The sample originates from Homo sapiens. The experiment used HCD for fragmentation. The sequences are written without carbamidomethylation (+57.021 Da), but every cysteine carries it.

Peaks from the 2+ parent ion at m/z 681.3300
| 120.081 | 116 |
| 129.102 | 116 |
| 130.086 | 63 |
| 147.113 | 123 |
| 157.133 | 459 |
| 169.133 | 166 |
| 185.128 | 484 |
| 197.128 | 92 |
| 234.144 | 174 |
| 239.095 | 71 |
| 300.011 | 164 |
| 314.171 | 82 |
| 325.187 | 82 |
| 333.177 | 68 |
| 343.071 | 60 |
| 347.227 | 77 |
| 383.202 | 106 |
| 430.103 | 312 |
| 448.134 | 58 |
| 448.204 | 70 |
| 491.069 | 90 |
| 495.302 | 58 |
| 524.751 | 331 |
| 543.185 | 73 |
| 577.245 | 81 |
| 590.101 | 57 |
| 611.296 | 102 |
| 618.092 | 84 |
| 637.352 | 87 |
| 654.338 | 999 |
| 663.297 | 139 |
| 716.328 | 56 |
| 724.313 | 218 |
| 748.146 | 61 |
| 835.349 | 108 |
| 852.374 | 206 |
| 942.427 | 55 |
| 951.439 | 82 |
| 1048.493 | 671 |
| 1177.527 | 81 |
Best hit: ALEPVQFEDGEK
Probability correct: 99%
Modifications: none | Chemical formula: C60H92N14O22 | Intensity explained: 57% | Bonds covered: 9 of 11 | Species: Homo sapiens | Order not fixed by the main ion series: A1-L2, G10-E11
What each peak is: 120.081 is F immonium; 129.102 is y_1-H2O; 130.086 is y_1-NH3; 147.113 is y_1; 157.133 is a_2; 169.133 is int PV-CO; 185.128 is b_2; 197.128 is int PV; 314.171 is b_3; 325.187 is int PVQ; 333.177 is y_3; 448.204 is y_4; 524.751 is y_9++; 577.245 is y_5; 716.328 is int PVQFED; 724.313 is y_6; 835.349 is y_7-NH3; 852.374 is y_7; 951.439 is y_8; 1048.493 is y_9; 1177.527 is y_10